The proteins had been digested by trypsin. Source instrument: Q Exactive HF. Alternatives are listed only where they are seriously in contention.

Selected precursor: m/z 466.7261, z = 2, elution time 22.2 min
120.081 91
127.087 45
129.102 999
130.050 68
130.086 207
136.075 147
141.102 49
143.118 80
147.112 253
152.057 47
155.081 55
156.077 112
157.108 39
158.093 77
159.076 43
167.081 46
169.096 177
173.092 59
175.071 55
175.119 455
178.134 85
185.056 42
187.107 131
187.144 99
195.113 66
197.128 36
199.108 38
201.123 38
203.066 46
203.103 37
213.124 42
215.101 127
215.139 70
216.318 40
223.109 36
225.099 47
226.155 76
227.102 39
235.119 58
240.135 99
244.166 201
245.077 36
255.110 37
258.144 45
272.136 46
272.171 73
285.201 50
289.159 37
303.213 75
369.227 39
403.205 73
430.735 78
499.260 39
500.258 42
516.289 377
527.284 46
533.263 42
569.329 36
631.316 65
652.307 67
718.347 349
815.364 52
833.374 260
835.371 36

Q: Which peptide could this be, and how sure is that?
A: VDSDLNNR - 0.99

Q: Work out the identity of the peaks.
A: y1-H2O at 157.108, y1-NH3 at 158.093, y1 at 175.119, a2 at 187.107, b2 at 215.101, y2-NH3 at 272.136, y2 at 289.159, y3 at 403.205, y4-NH3 at 499.260, y4 at 516.289, y5 at 631.316, y6 at 718.347, y7-H2O at 815.364, y7 at 833.374

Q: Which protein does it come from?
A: R3H domain family protein (An13g01110, A0A254U6F8, Aspergillus niger), residues 64 to 71 (not unique: other genes encoding it, 5).

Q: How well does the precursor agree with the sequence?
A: The theoretical value, m/z 466.7252, yields a relative error of +1.8 ppm.